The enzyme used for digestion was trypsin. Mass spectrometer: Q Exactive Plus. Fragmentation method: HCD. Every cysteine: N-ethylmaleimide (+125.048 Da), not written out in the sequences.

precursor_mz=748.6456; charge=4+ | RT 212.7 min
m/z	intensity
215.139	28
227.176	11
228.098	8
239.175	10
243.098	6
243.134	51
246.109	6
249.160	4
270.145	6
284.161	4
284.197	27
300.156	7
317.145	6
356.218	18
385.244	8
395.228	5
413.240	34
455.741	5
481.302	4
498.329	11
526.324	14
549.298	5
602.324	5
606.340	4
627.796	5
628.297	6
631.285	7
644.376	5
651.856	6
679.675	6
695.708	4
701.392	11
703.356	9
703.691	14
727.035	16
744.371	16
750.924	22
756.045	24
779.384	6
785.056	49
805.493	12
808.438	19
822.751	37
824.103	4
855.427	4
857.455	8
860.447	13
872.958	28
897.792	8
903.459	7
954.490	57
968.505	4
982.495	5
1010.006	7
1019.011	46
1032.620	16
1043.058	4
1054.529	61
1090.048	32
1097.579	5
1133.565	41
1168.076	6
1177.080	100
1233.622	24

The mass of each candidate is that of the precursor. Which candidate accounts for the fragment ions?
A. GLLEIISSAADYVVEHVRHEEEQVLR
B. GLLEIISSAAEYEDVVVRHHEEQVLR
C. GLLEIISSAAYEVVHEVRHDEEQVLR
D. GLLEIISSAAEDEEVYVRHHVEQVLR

Chosen: B (GLLEIISSAAEYEDVVVRHHEEQVLR).

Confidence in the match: secure
Marked peaks: y20^2+ (1177.080); y17^2+ (1054.529); y15^2+ (954.490); internal-LE (243.134); y20^3+ (785.056); y16^2+ (1019.011); y19^2+ (1133.565); y21^3+ (822.751); b4 (413.240); y18^2+ (1090.048); internal-LE-CO (215.139); y14^2+ (872.958); b3 (284.197); y21^2+ (1233.622); y19^3+ (756.045); y12^2+ (750.924); y13^2+ (808.438); internal-LLE (356.218); y18^3+ (727.035); b5 (526.324); y17^3+ 13C (703.691); y22^3+ (860.447); a5 (498.329); internal-LL (227.176); y11^2+ (701.392); y17^3+ (703.356); a4 (385.244); internal-SSA-H2O (228.098); y16-H2O^2+ (1010.006); y23^3+ (903.459); internal-SSA (246.109); y20-H2O^2+ (1168.076); y10^2+ (651.856); y16^3+ (679.675); internal-SSAA (317.145); b4-H2O (395.228); y7^2+ (455.741); y5 (644.376); y9^2+ (602.324)